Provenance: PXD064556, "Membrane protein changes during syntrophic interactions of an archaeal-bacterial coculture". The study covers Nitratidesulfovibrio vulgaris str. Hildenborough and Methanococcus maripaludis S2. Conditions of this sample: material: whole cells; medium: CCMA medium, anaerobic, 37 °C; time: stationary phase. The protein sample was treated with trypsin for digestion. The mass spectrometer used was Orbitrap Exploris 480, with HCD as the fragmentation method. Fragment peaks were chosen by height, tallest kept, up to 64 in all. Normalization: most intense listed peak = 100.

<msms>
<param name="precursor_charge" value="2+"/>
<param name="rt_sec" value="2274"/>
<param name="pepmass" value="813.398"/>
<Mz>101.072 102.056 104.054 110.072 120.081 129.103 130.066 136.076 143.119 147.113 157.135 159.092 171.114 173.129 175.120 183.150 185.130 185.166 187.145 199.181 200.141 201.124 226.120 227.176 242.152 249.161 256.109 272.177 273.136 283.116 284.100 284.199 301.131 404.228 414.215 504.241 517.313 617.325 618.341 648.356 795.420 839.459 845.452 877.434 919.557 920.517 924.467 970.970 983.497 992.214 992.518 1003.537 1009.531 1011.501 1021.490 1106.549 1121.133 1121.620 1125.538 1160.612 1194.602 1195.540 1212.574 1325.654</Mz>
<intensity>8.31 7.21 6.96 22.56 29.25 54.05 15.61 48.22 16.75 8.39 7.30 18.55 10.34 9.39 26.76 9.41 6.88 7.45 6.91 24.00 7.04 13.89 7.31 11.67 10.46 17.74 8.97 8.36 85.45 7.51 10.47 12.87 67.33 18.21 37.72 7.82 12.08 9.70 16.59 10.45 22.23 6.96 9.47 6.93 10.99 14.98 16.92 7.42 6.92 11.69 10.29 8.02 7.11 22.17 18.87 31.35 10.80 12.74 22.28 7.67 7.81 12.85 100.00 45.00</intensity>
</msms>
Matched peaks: {"175.120": "y1 +R", "404.228": "y3 +TQ", "517.313": "y4 +L", "648.356": "y5 +M", "795.420": "y6 +F", "924.467": "y7 +E", "1011.501": "y8 +S", "1125.538": "y9 +N", "1212.574": "y10 +S", "1325.654": "y11 +I", "301.131": "b2 +NW", "414.215": "b3 +I", "1195.540": "y10-NH3", "283.116": "b2-H2O", "284.100": "b2-NH3", "273.136": "a2", "173.129": "int. IS-CO", "201.124": "int. IS", "101.072": "imm Q", "102.056": "imm E", "104.054": "imm M", "120.081": "imm F", "159.092": "imm W"}
Hits:
1) NWISNSEFMLTQR (confidence 99%)
Monoisotopic mass: 1624.7668 Da | Explained intensity: 53% | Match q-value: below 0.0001 | Organism: Methanococcus maripaludis